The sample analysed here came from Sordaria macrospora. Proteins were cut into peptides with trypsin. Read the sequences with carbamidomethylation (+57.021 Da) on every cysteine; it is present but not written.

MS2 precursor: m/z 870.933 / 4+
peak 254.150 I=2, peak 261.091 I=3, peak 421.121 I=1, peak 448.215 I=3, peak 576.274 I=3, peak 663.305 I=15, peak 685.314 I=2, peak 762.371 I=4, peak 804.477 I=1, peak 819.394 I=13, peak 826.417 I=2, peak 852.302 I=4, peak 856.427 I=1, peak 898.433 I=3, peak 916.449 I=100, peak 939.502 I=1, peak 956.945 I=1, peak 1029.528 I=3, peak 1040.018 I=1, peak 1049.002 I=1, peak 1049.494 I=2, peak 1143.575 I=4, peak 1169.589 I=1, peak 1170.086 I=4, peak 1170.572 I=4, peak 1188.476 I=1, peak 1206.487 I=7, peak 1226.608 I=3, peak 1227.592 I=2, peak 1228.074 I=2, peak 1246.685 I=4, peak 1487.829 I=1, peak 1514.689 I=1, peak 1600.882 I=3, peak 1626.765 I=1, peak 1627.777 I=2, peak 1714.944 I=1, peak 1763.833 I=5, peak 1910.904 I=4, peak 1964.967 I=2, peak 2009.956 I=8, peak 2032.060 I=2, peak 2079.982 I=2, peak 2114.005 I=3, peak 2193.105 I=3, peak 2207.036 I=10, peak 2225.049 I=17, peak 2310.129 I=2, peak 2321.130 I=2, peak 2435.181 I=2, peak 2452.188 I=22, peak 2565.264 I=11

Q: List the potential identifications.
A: MECGPNYPKEPPIIHFVSQINLPGVSQTDGR
Estimated confidence: secure

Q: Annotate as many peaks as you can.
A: 448.215 is y4, 576.274 is y5, 663.305 is y6, 762.371 is y7, 819.394 is y8, 916.449 is y9, 1029.528 is y10, 1143.575 is y11, 261.091 is b2, 421.121 is b3, 852.302 is b7, 1206.487 is b10, 1626.765 is b14, 1763.833 is b15, 1910.904 is b16, 2009.956 is b17, 1049.002 is b18^2, 2225.049 is b19, 2452.188 is b21, 2565.264 is b22, 898.433 is y9-H2O, 1188.476 is b10-H2O, 2079.982 is b18-NH3, 2207.036 is b19-H2O, 2321.130 is b20-NH3, 254.150 is int PGV, 1049.494 is b18^2+i, 1627.777 is b14+i

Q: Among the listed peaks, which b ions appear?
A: b2, b3, b7, b10, b14, b15, b16, b17, b18, b19, b21 and b22.